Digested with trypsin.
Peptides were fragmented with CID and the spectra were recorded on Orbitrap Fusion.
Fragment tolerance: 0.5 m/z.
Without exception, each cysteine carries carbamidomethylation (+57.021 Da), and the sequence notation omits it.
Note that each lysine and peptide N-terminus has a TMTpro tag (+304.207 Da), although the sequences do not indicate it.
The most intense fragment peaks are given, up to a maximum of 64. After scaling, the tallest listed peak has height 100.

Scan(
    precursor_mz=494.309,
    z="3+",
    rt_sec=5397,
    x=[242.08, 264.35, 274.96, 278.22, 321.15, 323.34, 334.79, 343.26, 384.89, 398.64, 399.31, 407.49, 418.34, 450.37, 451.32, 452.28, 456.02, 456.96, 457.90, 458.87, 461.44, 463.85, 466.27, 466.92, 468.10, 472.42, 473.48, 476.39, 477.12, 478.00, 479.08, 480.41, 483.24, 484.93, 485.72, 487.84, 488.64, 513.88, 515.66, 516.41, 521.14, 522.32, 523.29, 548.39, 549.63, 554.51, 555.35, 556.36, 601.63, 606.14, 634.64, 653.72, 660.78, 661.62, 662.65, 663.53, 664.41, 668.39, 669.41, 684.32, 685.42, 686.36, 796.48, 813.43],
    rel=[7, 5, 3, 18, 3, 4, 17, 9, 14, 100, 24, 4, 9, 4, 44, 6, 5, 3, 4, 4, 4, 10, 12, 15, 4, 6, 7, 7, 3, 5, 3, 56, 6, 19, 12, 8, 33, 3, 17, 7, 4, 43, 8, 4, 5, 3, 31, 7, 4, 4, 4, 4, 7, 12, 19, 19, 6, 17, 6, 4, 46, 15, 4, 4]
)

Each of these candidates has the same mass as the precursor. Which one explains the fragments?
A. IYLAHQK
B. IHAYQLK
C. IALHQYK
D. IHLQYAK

Answer: D

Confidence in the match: very strong
Matched peaks:
m/z 451.32: y1
m/z 522.32: y2
m/z 685.42: y3
m/z 343.26: y3^2+
m/z 813.43: y4
m/z 463.85: y5^2+
m/z 418.34: b1
m/z 555.35: b2
m/z 278.22: b2^2+
m/z 668.39: b3
m/z 334.79: b3^2+
m/z 796.48: b4
m/z 398.64: b4^2+
m/z 480.41: b5^2+
m/z 515.66: b6^2+
m/z 488.64: precursor-H2O^3+
m/z 452.28: y1 isotope
m/z 523.29: y2 isotope
m/z 556.36: b2 isotope
m/z 669.41: b3 isotope
m/z 686.36: y3 isotope